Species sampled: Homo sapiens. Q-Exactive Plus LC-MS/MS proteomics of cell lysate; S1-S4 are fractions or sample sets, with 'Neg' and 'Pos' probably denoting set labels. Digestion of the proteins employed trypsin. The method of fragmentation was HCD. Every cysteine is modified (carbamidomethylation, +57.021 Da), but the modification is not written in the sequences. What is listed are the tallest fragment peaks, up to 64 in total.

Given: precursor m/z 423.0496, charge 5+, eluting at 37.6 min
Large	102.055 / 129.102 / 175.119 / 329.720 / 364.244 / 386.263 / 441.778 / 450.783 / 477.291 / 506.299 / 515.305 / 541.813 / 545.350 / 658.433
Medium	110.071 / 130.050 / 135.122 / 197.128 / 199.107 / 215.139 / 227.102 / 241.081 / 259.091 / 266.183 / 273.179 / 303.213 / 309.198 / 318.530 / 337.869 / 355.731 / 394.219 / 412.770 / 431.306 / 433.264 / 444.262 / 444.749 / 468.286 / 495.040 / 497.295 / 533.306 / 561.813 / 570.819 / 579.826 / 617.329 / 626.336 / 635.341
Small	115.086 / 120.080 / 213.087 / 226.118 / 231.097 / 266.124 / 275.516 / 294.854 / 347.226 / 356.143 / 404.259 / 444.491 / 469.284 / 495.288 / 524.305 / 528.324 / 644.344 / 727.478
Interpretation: KKGAKLTPEEEEILNKKR (prob. 99%)
PTMs: none; Formula: C92H163N27O29; Theoretical neutral mass: 2110.2110 Da; Precursor mass error: +0.3 ppm; Intensity explained: 76%; Precursor neutral mass: 2110.212 Da; Stretches of unproven order: G3-T7
Interpreted peaks:
imm. E: 102.055
b2 2+: 129.102
y1: 175.119
LT-H2O internal: 197.128
TP internal: 199.107
LT internal: 215.139
PE internal: 227.102
EE-CO internal: 231.097
EE-H2O internal: 241.081
EE internal: 259.091
y4 2+: 273.179
b8 3+: 275.516
y2: 303.213
b9 3+: 318.530
y5 2+: 329.720
b7-NH3 2+: 355.731
PEE internal: 356.143
b7 2+: 364.244
y6 2+: 386.263
b8-NH3 2+: 404.259
b8 2+: 412.770
y3: 431.306
y7-H2O 2+: 441.778
y7 2+: 450.783
b9-H2O 2+: 468.286
b9 2+: 477.291
y8-H2O 2+: 506.299
y8 2+: 515.305
y4-NH3: 528.324
b10 2+: 541.813
y4: 545.350
y9-H2O 2+: 570.819
y9 2+: 579.826
y10-H2O 2+: 635.341
y10 2+: 644.344
y5: 658.433
b7: 727.478